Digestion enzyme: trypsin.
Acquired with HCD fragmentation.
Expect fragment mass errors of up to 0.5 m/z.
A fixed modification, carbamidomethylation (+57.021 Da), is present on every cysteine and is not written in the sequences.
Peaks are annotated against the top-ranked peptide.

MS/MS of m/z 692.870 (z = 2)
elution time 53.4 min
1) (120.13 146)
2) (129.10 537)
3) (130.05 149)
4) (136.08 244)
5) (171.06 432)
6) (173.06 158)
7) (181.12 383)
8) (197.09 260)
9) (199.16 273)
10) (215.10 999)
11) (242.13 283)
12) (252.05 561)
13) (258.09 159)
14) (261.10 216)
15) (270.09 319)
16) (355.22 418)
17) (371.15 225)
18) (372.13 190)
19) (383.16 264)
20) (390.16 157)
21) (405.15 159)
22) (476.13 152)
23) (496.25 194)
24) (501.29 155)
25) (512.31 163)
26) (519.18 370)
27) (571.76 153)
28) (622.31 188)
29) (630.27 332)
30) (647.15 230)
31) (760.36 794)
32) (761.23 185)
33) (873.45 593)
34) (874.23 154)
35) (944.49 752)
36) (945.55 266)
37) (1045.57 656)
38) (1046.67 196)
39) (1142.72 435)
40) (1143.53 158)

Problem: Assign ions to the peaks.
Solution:
129.10: y1-18
215.10: a2
261.10: y2
390.16: y3
501.29: y4-18
512.31: b5
519.18: y4
571.76: y10(2+)
630.27: y5-17
647.15: y5
760.36: y6
761.23: y6 iso1
873.45: y7
944.49: y8
945.55: y8 iso1
1045.57: y9
1046.67: y9 iso1
1142.72: y10
1143.53: y10 iso1

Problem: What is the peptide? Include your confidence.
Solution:
#1 ELPTAILQEENK (near certain, 99%)

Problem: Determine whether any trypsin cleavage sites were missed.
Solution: Count: 0.

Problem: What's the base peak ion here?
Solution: mz=215.10; ion=a2; description=the first 2 residues (EL), charge 1+, minus CO